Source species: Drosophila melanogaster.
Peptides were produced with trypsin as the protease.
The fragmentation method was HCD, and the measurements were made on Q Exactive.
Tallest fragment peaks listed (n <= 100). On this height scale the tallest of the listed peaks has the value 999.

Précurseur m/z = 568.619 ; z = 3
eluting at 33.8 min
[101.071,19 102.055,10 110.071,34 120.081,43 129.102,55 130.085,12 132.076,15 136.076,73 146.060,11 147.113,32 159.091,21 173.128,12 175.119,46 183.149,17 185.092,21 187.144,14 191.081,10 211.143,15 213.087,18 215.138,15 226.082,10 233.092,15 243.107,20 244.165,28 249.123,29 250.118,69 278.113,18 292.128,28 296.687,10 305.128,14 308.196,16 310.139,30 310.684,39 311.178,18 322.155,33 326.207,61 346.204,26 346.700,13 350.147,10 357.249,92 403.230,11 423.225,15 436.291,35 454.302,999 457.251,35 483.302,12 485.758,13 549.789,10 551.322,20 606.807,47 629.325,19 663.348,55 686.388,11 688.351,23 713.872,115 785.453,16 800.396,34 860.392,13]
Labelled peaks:
- y1, 175.12
- y3, 403.23
- y5, 629.33
- y8++, 485.76
- y9++, 549.79
- y10++, 606.81
- y11++, 663.35
- y12++, 713.87
- b2, 278.11
- a2, 250.12
- immonium Q, 101.07
- immonium E, 102.06
- immonium Y, 136.08
Proposed sequence: NYTLNQANRPEVER (very high, 99%)
Modified residues: none
Molecular formula: C71H114N24O25
Calculated mass: 1702.8387 Da
Explained intensity: 20%
Backbone bonds with an ion: 8 of 13
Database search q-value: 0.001
From protein: Serine/threonine-protein phosphatase 4 regulatory subunit 3 (flfl, Q9VFS5)
Position in protein: 402-415
Order not shown by the fragments: N1-Y2, A7-R9, P10-E11, V12-E13